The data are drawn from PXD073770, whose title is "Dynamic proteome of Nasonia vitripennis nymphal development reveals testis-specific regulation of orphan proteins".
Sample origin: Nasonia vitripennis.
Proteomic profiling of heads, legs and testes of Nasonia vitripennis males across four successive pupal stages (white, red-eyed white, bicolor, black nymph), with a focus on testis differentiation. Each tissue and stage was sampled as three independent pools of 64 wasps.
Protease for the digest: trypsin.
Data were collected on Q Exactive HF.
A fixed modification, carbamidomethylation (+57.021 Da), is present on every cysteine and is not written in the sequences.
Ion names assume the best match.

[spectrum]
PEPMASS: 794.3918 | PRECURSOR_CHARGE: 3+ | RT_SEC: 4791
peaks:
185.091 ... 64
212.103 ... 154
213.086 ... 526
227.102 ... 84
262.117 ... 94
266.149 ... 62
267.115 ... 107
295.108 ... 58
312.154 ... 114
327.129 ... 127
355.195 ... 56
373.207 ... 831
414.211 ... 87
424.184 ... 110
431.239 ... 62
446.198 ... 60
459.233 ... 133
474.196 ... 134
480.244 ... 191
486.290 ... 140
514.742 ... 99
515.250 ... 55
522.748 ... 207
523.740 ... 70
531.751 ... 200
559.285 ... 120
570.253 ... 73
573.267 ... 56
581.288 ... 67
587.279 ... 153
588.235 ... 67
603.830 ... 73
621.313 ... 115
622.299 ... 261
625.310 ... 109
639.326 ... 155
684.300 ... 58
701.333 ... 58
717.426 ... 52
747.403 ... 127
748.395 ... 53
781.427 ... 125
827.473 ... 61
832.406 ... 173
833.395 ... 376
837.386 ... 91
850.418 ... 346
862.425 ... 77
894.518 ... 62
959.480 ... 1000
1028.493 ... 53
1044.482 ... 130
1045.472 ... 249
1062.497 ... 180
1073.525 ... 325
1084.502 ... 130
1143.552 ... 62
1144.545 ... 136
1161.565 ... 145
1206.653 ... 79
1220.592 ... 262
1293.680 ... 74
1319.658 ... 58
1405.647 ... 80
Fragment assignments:
* 373.207 = y3 +PEK
* 486.290 = y4 +L
* 747.403 = y6 +NF
* 862.425 = y7 +D
* 959.480 = y8 +P
* 480.244 = y8(2+)
* 1073.525 = y9 +N
* 1220.592 = y10 +F
* 1319.658 = y11 +V
* 639.326 = b5
* 850.418 = b7 +PN
* 1062.497 = b9 +PD
* 531.751 = b9(2+)
* 1161.565 = b10 +V
* 581.288 = b10(2+)
* 355.195 = y3-18
* 459.233 = b4-17
* 621.313 = b5-18
* 622.299 = b5-17
* 832.406 = b7-18
* 833.395 = b7-17
* 1044.482 = b9-18
* 1045.472 = b9-17
* 522.748 = b9-18(2+)
* 1143.552 = b10-18
* 1144.545 = b10-17
* 1405.647 = b12-17
* 185.091 = int(PD-28)
* 212.103 = int(PN)
* 213.086 = int(PD)
* 227.102 = int(PE)
* 262.117 = int(FN)
* 312.154 = int(PDV)
* 327.129 = int(NPD)
* 414.211 = int(HIY)
* 424.184 = int(PNPD)
* 474.196 = int(FNPD)
* 573.267 = int(PDVFN)
* 587.279 = int(PDNFL)
Best hit: QPHIYPNPDVFNPDNFLPEK - 99%
Chemical formula: C111H157N27O32; Precursor neutral mass: 2380.154 Da; Order not shown by the fragments: Q1-Y5, P6-N7, P8-D9, N15-F16, P18-K20